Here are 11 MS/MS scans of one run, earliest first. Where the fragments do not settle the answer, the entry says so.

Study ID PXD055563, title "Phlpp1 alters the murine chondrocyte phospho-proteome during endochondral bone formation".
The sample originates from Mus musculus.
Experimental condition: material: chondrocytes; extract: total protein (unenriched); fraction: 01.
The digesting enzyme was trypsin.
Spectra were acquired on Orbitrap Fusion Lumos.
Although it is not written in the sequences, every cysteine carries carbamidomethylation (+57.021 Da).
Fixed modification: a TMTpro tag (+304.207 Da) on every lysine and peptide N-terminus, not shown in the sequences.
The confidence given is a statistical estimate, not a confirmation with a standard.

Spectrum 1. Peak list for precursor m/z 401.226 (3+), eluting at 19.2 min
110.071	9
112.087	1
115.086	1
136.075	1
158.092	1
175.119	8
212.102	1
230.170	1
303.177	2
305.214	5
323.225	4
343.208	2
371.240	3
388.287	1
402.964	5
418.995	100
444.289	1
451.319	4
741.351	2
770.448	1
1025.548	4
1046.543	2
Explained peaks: -
Call: not identified

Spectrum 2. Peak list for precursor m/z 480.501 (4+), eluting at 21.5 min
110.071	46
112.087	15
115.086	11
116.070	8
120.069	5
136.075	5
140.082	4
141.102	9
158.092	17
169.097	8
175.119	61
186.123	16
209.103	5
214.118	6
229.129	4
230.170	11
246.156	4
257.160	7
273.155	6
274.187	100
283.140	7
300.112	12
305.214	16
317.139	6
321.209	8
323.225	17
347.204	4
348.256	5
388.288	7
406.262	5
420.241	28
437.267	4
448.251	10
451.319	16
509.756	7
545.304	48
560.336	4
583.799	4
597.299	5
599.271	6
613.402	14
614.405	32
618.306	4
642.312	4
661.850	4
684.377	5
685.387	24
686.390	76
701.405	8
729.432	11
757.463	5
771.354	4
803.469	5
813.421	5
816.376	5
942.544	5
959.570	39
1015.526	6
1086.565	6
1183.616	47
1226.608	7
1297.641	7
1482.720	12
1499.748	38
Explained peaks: -
Call: no peptide assigned

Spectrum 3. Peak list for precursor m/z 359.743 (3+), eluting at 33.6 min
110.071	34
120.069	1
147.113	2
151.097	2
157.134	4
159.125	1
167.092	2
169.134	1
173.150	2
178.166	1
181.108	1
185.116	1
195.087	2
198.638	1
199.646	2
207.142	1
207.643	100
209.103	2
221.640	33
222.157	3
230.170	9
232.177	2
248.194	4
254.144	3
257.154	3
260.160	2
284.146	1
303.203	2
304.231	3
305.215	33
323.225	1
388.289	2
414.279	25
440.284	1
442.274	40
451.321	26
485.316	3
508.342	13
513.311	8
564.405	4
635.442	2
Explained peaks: -
Call: not identified

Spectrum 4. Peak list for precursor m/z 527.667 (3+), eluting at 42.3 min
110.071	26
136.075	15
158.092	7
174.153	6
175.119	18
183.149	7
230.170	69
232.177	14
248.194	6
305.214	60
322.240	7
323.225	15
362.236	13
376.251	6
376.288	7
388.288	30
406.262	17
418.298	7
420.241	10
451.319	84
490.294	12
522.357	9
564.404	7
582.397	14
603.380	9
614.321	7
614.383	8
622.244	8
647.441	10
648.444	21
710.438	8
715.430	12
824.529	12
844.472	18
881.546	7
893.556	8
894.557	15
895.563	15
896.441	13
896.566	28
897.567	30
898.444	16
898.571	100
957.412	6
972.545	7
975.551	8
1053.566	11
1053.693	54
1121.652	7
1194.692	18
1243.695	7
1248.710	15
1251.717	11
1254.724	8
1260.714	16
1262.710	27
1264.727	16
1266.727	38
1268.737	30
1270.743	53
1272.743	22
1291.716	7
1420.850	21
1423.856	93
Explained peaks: -
Call: unidentified

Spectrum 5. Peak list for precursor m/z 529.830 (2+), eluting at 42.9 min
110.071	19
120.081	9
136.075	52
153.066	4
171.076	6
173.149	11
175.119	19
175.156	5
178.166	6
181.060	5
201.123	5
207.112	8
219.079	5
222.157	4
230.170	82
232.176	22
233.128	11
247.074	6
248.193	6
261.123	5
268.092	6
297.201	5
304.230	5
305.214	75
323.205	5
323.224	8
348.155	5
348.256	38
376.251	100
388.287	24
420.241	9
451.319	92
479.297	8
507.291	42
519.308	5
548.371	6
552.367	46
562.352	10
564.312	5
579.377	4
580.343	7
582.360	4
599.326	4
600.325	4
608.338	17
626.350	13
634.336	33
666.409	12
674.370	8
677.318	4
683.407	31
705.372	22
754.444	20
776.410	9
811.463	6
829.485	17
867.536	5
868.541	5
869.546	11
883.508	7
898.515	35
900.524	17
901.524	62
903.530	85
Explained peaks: -
Call: unknown

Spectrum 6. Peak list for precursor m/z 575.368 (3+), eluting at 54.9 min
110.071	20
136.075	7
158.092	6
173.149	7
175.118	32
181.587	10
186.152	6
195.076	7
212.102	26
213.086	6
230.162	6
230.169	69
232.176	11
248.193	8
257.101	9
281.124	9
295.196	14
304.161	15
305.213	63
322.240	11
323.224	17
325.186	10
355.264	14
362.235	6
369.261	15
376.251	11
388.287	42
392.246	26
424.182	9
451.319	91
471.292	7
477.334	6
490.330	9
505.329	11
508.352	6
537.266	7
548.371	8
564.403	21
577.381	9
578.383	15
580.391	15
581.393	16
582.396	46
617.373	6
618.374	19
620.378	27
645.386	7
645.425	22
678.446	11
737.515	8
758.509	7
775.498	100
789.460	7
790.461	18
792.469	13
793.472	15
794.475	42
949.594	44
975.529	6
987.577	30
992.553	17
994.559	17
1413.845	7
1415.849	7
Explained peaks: 451.319 is y1 | 564.403 is y2 | 678.446 is y3 | 775.498 is y4 | 987.577 is y6 | 737.515 is b1 | 369.261 is b1^2 | 949.594 is b3 | 325.186 is PNI internal | 424.182 is PDPN internal | 537.266 is PDPNI internal | 305.213 is whole tag
Call: KPDPNIK - 75%

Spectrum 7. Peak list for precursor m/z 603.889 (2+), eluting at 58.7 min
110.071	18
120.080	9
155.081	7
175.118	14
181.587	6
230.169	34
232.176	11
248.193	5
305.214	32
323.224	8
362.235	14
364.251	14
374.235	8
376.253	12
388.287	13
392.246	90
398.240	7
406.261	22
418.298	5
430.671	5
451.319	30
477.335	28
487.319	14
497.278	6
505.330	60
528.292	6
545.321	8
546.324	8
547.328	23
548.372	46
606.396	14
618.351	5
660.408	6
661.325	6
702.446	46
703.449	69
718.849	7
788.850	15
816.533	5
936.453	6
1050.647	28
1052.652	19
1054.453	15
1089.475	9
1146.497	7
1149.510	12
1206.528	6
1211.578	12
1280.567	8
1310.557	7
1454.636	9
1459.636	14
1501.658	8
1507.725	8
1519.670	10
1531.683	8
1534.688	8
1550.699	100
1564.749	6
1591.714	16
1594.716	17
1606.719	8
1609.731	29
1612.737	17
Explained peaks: -
Call: no peptide assigned

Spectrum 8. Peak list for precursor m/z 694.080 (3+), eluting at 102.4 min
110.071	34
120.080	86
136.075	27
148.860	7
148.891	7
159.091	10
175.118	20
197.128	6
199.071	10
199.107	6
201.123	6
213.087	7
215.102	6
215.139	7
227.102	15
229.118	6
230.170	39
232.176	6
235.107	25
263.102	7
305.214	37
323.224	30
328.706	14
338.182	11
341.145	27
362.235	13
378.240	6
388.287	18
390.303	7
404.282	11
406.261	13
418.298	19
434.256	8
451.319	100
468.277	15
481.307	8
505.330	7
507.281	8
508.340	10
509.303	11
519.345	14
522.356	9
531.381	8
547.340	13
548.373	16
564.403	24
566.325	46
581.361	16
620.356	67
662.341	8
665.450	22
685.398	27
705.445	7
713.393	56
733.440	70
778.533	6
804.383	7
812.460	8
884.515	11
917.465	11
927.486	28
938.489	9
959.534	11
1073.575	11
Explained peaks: -
Call: not identified

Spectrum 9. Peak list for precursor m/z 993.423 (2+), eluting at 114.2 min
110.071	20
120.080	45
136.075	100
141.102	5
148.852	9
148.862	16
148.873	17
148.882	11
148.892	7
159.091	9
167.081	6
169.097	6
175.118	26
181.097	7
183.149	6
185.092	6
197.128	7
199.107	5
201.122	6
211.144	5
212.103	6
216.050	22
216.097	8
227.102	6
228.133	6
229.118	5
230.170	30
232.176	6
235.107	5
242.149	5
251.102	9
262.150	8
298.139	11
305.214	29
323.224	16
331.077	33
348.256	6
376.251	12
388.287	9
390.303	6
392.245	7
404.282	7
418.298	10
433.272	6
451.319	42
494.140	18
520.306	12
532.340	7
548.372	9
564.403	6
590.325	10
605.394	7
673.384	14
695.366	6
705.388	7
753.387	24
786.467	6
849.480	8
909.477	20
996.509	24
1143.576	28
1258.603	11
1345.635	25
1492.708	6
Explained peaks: -
Call: not identified

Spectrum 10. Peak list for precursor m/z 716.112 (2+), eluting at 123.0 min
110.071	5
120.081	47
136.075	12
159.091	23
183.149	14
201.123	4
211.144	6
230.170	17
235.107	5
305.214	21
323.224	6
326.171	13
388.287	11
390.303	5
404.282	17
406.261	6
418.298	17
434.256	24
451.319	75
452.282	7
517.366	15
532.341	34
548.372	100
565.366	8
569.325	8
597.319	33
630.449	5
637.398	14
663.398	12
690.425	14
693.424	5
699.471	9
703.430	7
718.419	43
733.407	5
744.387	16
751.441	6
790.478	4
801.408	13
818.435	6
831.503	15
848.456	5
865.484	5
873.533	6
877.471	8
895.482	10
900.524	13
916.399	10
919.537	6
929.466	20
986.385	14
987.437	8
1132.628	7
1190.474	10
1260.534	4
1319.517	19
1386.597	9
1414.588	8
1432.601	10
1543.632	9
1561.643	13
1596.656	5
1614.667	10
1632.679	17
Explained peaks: -
Call: no confident match
Some peaks fit a peptide that may have been co-isolated: LNWLSVDFNNWK (3+), giving 451.319 is y1 | 532.341 is b2 | 637.398 is y2 | 718.419 is b3 | 751.441 is y3 | 831.503 is b4 | 865.484 is y4 | 1132.628 is b7

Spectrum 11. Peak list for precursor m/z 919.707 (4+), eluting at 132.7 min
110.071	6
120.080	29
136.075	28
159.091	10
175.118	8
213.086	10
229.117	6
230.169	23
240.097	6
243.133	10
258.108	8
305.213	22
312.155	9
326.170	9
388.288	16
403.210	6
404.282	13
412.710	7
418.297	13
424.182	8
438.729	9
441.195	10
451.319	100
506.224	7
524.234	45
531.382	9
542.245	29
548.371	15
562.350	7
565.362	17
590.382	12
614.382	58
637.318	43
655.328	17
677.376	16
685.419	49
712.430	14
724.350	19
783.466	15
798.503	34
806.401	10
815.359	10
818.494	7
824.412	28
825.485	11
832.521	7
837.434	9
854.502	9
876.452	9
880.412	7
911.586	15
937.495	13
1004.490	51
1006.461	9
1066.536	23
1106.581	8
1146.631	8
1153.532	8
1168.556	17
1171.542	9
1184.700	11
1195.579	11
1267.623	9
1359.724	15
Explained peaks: 451.319 is y1 | 565.362 is y2 | 712.430 is y3 | 783.466 is y4 | 854.502 is y5 | 404.282 is b1 | 562.350 is b3 | 677.376 is b4 | 824.412 is b5 | 937.495 is b6 | 1066.536 is b7 | 1195.579 is b8 | 806.401 is b5-H2O | 506.224 is DYVQ internal | 120.080 is Imm-F | 136.075 is Imm-Y | 305.213 is whole tag
Call: VGTDM(+15.99)LEEQITAFEDYVQSMDVAAFNK - 90%